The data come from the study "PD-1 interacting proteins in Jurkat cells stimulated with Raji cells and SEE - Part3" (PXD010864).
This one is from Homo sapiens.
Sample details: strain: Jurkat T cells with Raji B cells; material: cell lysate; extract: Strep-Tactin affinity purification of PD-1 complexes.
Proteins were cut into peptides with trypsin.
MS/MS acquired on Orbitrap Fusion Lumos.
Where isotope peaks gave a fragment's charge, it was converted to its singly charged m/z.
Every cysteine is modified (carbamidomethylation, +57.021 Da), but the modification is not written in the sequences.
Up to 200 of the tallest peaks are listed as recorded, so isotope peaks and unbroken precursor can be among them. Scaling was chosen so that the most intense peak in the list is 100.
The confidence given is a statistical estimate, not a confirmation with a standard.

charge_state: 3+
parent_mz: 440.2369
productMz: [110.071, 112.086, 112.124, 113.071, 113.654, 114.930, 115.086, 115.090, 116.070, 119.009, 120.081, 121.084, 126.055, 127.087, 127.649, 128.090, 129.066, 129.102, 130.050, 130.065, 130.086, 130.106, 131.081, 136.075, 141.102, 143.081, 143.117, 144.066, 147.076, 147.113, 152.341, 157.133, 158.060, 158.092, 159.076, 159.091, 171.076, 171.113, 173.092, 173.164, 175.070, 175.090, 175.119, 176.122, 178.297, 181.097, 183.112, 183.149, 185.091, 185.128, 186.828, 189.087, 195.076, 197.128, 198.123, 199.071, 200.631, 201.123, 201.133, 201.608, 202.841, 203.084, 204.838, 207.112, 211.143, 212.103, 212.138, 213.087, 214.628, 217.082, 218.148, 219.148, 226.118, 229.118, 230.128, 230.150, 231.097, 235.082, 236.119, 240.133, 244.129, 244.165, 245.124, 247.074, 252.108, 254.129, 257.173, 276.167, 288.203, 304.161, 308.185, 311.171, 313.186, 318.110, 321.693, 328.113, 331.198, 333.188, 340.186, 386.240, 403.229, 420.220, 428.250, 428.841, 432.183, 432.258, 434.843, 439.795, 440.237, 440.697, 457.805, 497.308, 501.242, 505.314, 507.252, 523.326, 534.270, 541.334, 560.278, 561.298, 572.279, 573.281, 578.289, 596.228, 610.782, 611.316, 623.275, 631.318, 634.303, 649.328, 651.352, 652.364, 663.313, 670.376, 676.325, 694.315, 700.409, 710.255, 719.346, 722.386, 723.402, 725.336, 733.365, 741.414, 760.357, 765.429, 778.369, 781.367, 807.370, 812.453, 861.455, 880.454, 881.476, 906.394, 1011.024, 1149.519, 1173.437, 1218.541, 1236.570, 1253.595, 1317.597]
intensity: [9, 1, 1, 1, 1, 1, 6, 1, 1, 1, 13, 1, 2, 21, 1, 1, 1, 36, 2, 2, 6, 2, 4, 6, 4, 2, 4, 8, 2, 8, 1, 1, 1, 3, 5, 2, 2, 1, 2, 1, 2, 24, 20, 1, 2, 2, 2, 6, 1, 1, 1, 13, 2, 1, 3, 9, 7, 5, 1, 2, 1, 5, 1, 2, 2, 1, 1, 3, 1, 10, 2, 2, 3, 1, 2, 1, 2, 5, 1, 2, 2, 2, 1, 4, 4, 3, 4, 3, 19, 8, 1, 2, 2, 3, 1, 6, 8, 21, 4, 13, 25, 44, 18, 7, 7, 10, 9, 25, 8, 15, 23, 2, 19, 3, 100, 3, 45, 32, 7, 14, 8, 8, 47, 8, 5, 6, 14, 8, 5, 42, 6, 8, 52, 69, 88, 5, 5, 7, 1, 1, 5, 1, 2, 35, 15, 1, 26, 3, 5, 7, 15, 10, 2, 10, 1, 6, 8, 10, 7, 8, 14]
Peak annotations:
175.119  y1
276.167  y2
333.188  y3
420.220  y4
507.252  y5
254.129  y5++
578.289  y6
649.328  y7
778.369  y8
230.150  b2
331.198  b3
428.250  b4
214.628  b4++
541.334  b5
670.376  b6
741.414  b7
812.453  b8
158.092  y1-NH3
201.608  y4-H2O++
245.124  y5-H2O++
560.278  y6-H2O
631.318  y7-H2O
760.357  y8-H2O
212.138  b2-H2O
313.186  b3-H2O
523.326  b5-H2O
652.364  b6-H2O
723.402  b7-H2O
881.476  b9-H2O
440.237  precursor+++
115.086  int. AA-CO
131.081  int. AS-CO
143.081  int. AA
147.076  int. SS-CO
159.076  int. AS
175.070  int. SS
183.149  int. PI-CO
211.143  int. PI
340.186  int. PIE
112.086  imm(R-NH3)
176.122  y1 13C
Proposed sequence: KTTPIEAASSGTR [firm, 99%]
Mods: none; Mass error: +0.0 ppm; Explained intensity: 40%; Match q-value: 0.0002; Source protein: Hematopoietic lineage cell-specific protein (HCLS1, P14317); Protein's organism: Homo sapiens; Order not fixed by the main ion series: K1-T2